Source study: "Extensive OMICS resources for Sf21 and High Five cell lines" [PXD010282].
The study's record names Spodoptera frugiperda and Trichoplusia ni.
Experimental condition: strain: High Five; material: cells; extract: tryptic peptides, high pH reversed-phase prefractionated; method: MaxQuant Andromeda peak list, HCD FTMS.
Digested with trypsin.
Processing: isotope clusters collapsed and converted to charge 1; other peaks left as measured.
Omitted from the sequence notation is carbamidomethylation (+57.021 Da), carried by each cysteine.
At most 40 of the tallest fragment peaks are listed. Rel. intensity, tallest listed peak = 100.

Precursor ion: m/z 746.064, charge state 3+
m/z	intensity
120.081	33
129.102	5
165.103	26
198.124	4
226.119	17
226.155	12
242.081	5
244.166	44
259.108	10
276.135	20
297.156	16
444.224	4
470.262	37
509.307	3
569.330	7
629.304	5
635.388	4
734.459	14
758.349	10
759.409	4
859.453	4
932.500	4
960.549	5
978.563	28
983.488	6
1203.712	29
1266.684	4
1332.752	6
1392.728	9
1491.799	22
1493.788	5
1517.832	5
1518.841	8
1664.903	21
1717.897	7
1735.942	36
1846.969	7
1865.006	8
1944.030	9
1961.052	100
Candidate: FQPQAFGQEPKPQAIVPEPK
Confidence: 0.99
Modifications: none
Chemical formula: C104H158N26O29
Theoretical neutral mass: 2235.1688 Da
Matched intensity: 78%
Backbone bonds with an ion: 11 of 19
From protein: Nuclear pore complex protein Nup214 (LOC113491935, A0A7E5V9H4)
Organism: Trichoplusia ni
Stretches of unproven order: F1-Q2, P3-Q4, G7-Q8, P10-K11, P12-I15, P19-K20
Fragment annotation: 120.081 (imm. F) | 129.102 (y(1)-H2O) | 198.124 (QP-CO internal) | 226.119 (QP internal) | 226.155 (y(2)-H2O) | 244.166 (y(2)) | 259.108 (b(2)-NH3) | 276.135 (b(2)) | 297.156 (PQA internal) | 444.224 (PQAF internal) | 470.262 (y(4)) | 509.307 (PQAIV internal) | 569.330 (y(5)) | 629.304 (PQAFGQ internal) | 635.388 (PKPQAI internal) | 932.500 (b(17)²⁺) | 960.549 (y(9)-H2O) | 978.563 (y(9)) | 1203.712 (y(11)) | 1332.752 (y(12)) | 1517.832 (y(14)) | 1518.841 (y(14) isotope) | 1664.903 (y(15)) | 1735.942 (y(16)) | 1944.030 (y(18)-NH3) | 1961.052 (y(18))